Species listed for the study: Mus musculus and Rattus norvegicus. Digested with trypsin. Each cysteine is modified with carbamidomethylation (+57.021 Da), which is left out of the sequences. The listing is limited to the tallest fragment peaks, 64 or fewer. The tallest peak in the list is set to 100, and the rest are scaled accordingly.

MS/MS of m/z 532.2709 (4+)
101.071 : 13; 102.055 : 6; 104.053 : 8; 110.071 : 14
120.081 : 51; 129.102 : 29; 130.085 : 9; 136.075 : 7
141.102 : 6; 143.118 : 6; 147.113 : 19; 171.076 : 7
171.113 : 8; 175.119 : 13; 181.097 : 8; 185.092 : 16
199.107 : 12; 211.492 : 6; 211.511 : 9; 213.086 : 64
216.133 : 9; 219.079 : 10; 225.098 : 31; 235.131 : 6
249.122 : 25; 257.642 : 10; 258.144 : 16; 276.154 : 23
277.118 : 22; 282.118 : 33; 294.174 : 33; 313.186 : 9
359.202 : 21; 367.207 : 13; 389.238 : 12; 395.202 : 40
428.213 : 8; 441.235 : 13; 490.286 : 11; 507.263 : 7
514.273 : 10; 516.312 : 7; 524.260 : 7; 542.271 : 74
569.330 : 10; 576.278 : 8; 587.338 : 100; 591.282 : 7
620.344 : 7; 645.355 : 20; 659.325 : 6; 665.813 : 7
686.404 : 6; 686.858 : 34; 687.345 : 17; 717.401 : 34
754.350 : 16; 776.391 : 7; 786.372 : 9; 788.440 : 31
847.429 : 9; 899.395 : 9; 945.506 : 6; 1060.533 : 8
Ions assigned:
101.07  imm. Q
102.06  imm. E
104.05  imm. M
110.07  imm. H
120.08  imm. F
129.10  y1-H2O
130.09  y1-NH3
143.12  internal GI-CO
147.11  y1
171.11  internal GI
181.10  internal PT-H2O
185.09  internal PS
199.11  internal PT
213.09  internal PD
216.13  internal SK
225.10  b2
258.14  y2-H2O
276.15  y2
282.12  b3
294.17  y5²⁺
313.19  internal PSK
367.21  a4
389.24  y3
395.20  b4
428.21  internal DPSK
441.24  internal PTIE
490.29  y4
514.27  a5
524.26  b5-H2O
542.27  b5
569.33  y5-H2O
587.34  y5
591.28  b11²⁺
686.40  y6
686.86  y12²⁺
754.35  b7
945.51  y8
1060.53  y9
First choice: SHGIFPDPSKDMQVPTIEK [99%]
Mods: none; Formula: C94H148N24O30S; Monoisotopic mass: 2125.0514 Da; Bonds covered: 13 of 18; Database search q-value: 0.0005; Observed mass: 2125.054 Da; Residues whose order the peaks leave open: S1-H2, P6-D7, P8-K10, M12-Q13